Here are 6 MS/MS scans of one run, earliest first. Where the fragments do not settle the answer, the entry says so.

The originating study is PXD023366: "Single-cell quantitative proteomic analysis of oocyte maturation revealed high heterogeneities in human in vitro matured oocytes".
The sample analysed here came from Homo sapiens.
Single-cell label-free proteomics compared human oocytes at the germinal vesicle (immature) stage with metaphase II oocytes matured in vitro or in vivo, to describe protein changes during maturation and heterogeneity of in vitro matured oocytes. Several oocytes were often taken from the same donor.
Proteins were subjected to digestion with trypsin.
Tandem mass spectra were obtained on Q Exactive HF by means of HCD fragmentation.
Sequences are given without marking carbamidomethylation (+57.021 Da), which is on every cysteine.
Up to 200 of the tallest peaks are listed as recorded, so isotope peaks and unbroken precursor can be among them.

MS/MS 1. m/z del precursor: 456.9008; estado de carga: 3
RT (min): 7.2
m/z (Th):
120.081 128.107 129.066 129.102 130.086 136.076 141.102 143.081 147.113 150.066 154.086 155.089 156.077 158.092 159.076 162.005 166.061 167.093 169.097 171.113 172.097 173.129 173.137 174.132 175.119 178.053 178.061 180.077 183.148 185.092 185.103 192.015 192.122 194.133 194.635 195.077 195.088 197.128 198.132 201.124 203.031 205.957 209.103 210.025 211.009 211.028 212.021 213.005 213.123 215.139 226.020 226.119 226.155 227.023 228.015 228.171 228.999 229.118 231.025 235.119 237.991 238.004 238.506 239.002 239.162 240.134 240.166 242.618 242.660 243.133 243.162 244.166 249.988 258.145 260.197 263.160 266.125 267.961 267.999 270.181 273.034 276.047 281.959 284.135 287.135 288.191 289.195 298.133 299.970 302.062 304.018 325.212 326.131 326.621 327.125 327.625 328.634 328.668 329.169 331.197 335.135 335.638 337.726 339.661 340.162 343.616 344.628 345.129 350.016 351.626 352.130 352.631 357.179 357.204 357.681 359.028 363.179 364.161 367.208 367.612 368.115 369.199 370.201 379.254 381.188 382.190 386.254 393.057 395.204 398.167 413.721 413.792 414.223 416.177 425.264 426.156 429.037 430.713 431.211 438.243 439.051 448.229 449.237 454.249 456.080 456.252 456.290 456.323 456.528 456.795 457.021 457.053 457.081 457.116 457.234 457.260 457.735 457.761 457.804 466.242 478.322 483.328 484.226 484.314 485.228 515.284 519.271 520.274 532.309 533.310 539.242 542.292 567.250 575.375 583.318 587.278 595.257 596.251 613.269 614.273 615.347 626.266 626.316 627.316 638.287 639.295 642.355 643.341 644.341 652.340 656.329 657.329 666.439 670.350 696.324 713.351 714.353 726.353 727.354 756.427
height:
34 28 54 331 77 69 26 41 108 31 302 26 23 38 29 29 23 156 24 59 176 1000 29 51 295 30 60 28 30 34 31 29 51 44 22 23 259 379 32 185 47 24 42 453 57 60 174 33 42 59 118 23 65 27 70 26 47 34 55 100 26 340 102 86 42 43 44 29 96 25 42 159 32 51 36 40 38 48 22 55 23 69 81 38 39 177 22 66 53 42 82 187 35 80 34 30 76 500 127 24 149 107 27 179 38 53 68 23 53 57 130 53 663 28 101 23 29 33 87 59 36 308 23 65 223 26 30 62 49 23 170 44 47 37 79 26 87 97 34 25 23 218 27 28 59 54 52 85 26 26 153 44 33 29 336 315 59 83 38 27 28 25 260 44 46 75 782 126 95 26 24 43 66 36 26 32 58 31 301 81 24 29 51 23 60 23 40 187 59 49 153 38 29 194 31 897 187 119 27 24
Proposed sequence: KVETGQIEN(+0.98)GHR
Reliability: 75%
Could also be: none found
Ion assignments: 158.092 [y1-NH3] | 175.119 [y1] | 185.103 [y3(2+)] | 228.171 [b2] | 242.618 [y4(2+)] | 258.145 [b5(2+)] | 298.133 [y5-H2O(2+)] | 369.199 [y3] | 370.201 [y3 M+1] | 484.226 [y4] | 485.228 [y4 M+1] | 515.284 [b5] | 595.257 [y5-H2O] | 613.269 [y5] | 614.273 [y5 M+1] | 615.347 [a6] | 626.316 [b6-NH3] | 627.316 [b6-NH3 M+1] | 643.341 [b6] | 644.341 [b6 M+1] | 726.353 [y6] | 727.354 [y6 M+1] | 756.427 [b7]

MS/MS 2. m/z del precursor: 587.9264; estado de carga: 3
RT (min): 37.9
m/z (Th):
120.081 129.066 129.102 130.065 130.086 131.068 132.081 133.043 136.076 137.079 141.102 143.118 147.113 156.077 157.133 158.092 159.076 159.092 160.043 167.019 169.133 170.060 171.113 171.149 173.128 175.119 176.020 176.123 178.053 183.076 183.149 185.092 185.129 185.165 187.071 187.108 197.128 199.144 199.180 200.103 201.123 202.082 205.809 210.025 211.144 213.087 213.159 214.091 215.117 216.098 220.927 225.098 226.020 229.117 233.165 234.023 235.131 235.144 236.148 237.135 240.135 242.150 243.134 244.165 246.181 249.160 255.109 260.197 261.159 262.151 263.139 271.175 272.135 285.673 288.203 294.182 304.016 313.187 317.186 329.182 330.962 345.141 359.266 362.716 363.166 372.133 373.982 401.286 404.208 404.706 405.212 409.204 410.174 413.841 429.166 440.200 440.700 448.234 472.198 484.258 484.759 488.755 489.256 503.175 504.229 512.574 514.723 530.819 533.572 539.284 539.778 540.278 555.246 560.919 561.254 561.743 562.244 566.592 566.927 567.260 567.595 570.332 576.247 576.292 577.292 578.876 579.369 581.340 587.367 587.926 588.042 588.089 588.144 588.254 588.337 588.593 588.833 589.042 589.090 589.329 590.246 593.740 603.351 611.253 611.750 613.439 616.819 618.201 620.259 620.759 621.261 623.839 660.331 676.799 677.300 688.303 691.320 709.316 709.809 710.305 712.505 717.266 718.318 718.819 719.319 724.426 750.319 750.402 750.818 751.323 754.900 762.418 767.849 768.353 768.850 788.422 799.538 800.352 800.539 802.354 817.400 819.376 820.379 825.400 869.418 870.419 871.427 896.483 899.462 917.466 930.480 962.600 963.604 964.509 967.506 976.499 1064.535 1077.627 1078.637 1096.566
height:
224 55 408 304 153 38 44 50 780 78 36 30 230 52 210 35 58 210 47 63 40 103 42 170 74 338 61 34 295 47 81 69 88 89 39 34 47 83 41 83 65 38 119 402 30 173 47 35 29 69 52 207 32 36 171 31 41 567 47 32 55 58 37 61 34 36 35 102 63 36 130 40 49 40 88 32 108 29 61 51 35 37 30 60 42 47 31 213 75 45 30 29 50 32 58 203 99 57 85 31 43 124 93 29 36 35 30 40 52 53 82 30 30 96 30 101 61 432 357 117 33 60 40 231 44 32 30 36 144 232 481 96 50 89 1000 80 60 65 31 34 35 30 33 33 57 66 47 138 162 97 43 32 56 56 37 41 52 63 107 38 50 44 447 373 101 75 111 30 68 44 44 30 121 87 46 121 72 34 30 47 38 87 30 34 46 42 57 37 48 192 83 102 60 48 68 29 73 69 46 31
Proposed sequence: YVM(+15.99)LPVADQDQCIR plus a calcium ion in place of two protons (+37.947 Da), site not determined
Reliability: 90%
Could also be: none found
Ion assignments: 133.043 [imm C(cam)] | 136.076 [imm Y] | 137.079 [imm Y M+1] | 158.092 [y1-NH3] | 175.119 [y1] | 176.123 [y1 M+1] | 235.144 [a2] | 236.148 [a2 M+1] | 263.139 [b2] | 271.175 [y2-NH3] | 288.203 [y2] | 410.174 [b3] | 448.234 [y3] | 533.572 [y13(3+)] | 566.592 [parent-CH4SO(3+)] | 566.927 [parent-CH4SO(3+) M+1] | 567.260 [parent-CH4SO(3+) M+2] | 567.595 [parent-CH4SO(3+) M+3] | 576.292 [y4] | 577.292 [y4 M+1] | 587.926 [parent(3+)] | 611.253 [y10-H2O(2+)] | 611.750 [y10-NH3(2+)] | 620.259 [y10(2+)] | 620.759 [y10(2+) M+1] | 621.261 [y10(2+) M+2] | 676.799 [y11(2+)] | 677.300 [y11(2+) M+1] | 691.320 [y5] | 718.318 [y12-CH4SO(2+)] | 718.819 [y12-CH4SO(2+) M+1] | 719.319 [y12-CH4SO(2+) M+2] | 750.319 [y12(2+)] | 750.818 [y12(2+) M+1] | 751.323 [y12(2+) M+2] | 802.354 [y6-NH3] | 819.376 [y6] | 820.379 [y6 M+1]

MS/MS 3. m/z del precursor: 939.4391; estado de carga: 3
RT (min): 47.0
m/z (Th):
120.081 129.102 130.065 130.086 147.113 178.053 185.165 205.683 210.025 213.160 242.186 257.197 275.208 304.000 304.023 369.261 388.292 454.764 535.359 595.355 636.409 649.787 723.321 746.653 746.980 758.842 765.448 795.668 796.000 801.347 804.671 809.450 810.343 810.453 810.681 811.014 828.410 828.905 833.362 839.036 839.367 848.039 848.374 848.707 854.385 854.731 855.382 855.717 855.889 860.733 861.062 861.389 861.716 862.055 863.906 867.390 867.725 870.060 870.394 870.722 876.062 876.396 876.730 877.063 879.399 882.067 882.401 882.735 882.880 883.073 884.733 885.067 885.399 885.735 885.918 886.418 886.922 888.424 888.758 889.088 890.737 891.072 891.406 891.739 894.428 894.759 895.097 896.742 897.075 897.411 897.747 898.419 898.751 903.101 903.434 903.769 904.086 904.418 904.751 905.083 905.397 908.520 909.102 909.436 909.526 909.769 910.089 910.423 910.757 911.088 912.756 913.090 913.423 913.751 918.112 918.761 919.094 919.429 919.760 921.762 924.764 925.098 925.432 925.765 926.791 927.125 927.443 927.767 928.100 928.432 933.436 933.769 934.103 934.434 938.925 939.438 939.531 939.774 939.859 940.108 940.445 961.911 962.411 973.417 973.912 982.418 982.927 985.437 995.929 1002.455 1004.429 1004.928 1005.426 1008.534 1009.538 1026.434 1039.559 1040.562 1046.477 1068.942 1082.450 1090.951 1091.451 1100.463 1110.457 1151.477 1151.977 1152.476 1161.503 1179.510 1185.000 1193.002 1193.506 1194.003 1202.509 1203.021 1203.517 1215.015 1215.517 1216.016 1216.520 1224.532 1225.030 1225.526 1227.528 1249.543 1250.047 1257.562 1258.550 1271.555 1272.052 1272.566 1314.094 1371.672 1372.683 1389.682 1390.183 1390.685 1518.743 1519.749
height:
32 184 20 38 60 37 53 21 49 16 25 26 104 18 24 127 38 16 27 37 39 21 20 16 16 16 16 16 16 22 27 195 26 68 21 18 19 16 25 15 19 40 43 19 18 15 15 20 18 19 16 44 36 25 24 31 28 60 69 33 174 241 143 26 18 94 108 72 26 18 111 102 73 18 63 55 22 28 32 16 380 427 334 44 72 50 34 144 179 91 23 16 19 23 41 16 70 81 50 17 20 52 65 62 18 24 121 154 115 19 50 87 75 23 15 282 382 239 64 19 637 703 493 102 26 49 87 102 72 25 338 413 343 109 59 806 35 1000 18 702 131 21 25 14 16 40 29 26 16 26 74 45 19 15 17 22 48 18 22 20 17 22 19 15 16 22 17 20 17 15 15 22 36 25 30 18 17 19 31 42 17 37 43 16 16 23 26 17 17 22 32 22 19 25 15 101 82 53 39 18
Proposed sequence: LVRPEVDVMCTAFHDNEETFLKK, carrying a calcium ion in place of two protons (+37.947 Da) at an undetermined site
Reliability: 90%
Could also be: none found
Ion assignments: 120.081 [imm F] | 129.102 [y1-H2O] | 130.086 [y1-NH3] | 147.113 [y1] | 185.165 [a2] | 213.160 [b2] | 257.197 [y2-H2O] | 275.208 [y2] | 369.261 [b3] | 388.292 [y3] | 454.764 [b8(2+)] | 535.359 [y4] | 595.355 [b5] | 636.409 [y5] | 649.787 [y10(2+)] | 723.321 [y11(2+)] | 758.842 [y12(2+)] | 765.448 [y6] | 809.450 [b7] | 810.453 [b7 M+1] | 828.410 [b14(2+)] | 828.905 [b14(2+) M+1] | 885.918 [b15(2+)] | 886.418 [b15(2+) M+1] | 886.922 [b15(2+) M+2] | 908.520 [b8] | 909.526 [b8 M+1] | 933.436 [parent-H2O(3+)] | 933.769 [parent-H2O(3+) M+1] | 934.103 [parent-H2O(3+) M+2] | 934.434 [parent-H2O(3+) M+3] | 939.438 [parent(3+)] | 939.774 [parent(3+) M+1] | 940.108 [parent(3+) M+2] | 940.445 [parent(3+) M+3] | 995.929 [y16-NH3(2+)] | 1004.429 [y16(2+)] | 1004.928 [y16(2+) M+1] | 1005.426 [y16(2+) M+2] | 1026.434 [b17(2+)] | 1039.559 [b9] | 1040.562 [b9 M+1] | 1046.477 [y8] | 1082.450 [b18-NH3(2+)] | 1090.951 [b18(2+)] | 1091.451 [b18(2+) M+1] | 1161.503 [y9] | 1215.015 [b20(2+)] | 1215.517 [y20-H2O(2+)] | 1216.016 [y20-H2O(2+) M+1] | 1216.520 [y20-H2O(2+) M+2] | 1224.532 [y20(2+)] | 1225.030 [y20(2+) M+1] | 1225.526 [y20(2+) M+2] | 1271.555 [b21(2+)] | 1272.052 [b21(2+) M+1] | 1371.672 [b12] | 1372.683 [b12 M+1] | 1518.743 [b13] | 1519.749 [b13 M+1]

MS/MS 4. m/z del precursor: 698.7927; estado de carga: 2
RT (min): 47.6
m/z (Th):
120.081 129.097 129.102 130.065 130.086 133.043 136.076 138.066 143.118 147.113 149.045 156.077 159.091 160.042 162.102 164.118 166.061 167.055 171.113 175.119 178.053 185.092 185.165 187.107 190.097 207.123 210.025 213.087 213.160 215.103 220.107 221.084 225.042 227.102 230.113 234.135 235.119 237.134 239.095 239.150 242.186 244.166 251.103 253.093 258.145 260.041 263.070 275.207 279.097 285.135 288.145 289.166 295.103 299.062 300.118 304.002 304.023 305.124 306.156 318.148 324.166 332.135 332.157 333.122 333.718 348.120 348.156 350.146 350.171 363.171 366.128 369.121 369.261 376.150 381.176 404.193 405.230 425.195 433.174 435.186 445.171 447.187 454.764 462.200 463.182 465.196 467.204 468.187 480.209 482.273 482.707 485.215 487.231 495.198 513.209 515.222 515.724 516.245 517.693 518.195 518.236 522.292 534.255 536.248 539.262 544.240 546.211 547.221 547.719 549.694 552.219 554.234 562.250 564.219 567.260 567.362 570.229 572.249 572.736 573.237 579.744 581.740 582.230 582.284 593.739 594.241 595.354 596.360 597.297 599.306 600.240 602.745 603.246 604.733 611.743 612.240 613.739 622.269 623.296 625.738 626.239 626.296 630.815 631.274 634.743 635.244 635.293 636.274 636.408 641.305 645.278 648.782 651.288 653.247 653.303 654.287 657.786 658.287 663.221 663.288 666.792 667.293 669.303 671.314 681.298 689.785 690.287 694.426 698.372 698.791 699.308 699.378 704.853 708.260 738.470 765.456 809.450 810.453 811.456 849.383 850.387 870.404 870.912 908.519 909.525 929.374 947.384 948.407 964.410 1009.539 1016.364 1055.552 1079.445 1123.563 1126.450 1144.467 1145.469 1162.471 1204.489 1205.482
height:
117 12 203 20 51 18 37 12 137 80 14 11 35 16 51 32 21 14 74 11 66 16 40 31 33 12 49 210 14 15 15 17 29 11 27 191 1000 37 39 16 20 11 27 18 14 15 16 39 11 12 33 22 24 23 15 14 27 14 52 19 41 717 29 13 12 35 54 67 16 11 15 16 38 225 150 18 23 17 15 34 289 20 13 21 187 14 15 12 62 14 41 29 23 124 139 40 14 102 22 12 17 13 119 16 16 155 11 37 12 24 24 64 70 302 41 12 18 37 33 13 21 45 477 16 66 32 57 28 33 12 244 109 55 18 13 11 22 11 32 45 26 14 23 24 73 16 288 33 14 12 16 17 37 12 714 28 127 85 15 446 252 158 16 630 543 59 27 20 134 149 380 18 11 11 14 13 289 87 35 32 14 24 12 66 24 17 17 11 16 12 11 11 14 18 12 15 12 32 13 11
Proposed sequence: AVM(+15.99)DDFAAFVEK with a calcium ion in place of two protons (+37.947 Da) (unlocalised)
Reliability: 30%
Could also be: none found
Ion assignments: 120.081 [imm F] | 129.102 [y1-H2O] | 130.086 [y1-NH3] | 143.118 [a2] | 147.113 [y1] | 171.113 [b2] | 318.148 [b3] | 425.195 [y7(2+)] | 433.174 [b4] | 482.707 [y8(2+)] | 581.740 [y10-CH4SO(2+)] | 604.733 [y10-H2O(2+)] | 613.739 [y10(2+)] | 631.274 [y5] | 666.792 [parent-CH4SO(2+)] | 667.293 [parent-CH4SO(2+) M+1] | 689.785 [parent-H2O(2+)] | 690.287 [parent-H2O(2+) M+1] | 698.791 [parent(2+)] | 849.383 [y7] | 850.387 [y7 M+1] | 947.384 [y8-NH3] | 964.410 [y8] | 1079.445 [y9] | 1162.471 [y10-CH4SO]

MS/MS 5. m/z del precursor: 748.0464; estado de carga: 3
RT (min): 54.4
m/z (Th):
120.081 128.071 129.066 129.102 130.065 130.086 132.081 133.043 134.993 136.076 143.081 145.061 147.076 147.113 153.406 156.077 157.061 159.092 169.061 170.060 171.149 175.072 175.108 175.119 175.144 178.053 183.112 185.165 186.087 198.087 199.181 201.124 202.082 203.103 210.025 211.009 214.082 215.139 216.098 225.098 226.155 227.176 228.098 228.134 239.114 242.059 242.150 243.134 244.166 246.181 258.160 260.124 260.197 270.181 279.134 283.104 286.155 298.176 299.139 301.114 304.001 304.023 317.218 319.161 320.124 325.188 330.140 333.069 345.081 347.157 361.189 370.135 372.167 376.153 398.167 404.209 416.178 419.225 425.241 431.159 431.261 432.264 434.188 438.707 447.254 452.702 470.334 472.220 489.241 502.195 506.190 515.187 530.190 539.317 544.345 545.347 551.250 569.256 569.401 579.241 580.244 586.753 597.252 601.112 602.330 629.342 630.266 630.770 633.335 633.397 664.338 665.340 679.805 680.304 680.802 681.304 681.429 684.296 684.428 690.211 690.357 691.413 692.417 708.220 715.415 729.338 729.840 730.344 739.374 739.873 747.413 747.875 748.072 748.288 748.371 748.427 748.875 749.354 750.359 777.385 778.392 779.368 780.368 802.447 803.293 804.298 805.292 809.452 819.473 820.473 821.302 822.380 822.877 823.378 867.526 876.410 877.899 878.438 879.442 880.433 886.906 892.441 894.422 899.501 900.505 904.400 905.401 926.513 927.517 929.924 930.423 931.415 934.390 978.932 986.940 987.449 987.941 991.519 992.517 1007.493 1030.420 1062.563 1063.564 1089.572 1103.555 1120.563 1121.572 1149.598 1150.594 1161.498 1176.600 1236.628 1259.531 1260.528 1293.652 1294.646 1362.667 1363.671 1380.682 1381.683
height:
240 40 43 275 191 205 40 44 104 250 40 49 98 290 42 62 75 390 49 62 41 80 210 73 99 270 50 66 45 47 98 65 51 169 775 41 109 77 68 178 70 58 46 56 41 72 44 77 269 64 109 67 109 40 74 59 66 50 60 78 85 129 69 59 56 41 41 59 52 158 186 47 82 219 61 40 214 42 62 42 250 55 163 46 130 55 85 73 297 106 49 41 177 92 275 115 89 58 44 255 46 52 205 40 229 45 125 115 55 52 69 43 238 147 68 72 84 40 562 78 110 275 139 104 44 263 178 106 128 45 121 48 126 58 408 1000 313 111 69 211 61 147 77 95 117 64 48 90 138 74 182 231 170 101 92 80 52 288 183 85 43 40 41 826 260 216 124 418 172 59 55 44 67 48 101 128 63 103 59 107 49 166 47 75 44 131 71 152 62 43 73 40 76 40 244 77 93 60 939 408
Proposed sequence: DM(+15.99)IILEKSEFSALRAENEK selected as M+3
Reliability: 40%
Could also be: none found
Ion assignments: 120.081 [imm F] | 129.102 [y1-H2O] | 130.086 [y1-NH3] | 147.113 [y1] | 260.124 [y4(2+)] | 376.153 [b3] | 425.241 [b4-CH4SO] | 489.241 [b4] | 602.330 [b5] | 1062.563 [y18(2+)] | 1293.652 [y11] | 1294.646 [y11 M+1] | 1362.667 [b12-H2O] | 1363.671 [b12-H2O M+1] | 1380.682 [b12] | 1381.683 [b12 M+1]

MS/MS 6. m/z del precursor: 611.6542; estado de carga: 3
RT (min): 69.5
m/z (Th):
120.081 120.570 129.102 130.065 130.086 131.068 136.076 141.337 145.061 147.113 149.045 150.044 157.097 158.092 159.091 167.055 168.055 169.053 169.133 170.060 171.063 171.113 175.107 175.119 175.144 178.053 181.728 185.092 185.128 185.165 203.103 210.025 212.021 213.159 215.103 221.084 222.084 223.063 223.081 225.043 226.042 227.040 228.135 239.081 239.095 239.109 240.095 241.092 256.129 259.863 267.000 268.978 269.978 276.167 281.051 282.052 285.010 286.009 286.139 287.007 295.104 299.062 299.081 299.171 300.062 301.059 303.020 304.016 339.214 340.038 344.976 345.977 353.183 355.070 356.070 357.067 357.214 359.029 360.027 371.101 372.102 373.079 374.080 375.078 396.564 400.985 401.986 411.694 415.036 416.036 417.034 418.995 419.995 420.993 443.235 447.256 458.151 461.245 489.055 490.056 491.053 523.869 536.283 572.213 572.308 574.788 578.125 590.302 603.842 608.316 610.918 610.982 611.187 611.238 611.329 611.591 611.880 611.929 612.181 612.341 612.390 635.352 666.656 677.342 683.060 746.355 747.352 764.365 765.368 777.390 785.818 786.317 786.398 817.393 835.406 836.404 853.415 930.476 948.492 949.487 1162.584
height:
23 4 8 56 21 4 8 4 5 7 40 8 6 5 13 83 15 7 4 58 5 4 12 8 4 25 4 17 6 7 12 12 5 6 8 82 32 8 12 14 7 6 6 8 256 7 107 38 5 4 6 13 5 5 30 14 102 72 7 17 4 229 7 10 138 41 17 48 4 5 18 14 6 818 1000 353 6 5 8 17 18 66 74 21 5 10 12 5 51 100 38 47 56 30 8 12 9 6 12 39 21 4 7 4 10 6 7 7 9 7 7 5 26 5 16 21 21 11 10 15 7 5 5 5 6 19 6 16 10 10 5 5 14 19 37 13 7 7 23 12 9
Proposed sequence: TTANLAVDVIASSFGQT(-18.01)R
Reliability: 20%
Could also be: TTANLAVDVIASS(-18.01)FGQTR (10%); TTANLAVDVIAS(-18.01)SFGQTR (10%)
Positional isomers that this scan does not fully resolve.
Ion assignments (top candidate): 120.081 [imm F] | 158.092 [y1-NH3] | 175.107 [a2] | 175.119 [y1] | 185.092 [b2-H2O] | 203.103 [b2] | 256.129 [b3-H2O] | 443.235 [y4] | 572.308 [b6] | 590.302 [y5] | 677.342 [y6] | 746.355 [y7-H2O] | 747.352 [y7-H2O M+1] | 764.365 [y7] | 765.368 [y7 M+1] | 786.398 [b8] | 817.393 [y8-H2O] | 835.406 [y8] | 836.404 [y8 M+1] | 930.476 [y9-H2O] | 948.492 [y9] | 949.487 [y9 M+1] | 1162.584 [y11]